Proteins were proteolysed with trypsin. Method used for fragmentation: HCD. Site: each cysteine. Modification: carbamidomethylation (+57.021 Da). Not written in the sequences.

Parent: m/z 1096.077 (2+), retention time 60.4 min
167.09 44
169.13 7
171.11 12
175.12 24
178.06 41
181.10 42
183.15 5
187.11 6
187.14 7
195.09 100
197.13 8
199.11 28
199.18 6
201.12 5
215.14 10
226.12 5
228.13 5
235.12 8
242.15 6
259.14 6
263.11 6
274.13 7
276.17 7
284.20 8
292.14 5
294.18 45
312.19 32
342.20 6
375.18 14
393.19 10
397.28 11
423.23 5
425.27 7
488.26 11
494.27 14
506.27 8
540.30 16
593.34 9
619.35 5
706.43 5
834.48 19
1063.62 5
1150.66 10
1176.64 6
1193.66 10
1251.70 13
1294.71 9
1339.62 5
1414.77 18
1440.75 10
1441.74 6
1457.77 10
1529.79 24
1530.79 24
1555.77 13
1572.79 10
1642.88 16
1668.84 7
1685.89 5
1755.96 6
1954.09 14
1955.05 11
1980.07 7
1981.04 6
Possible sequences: no confident match
Observed mass: 2190.139 Da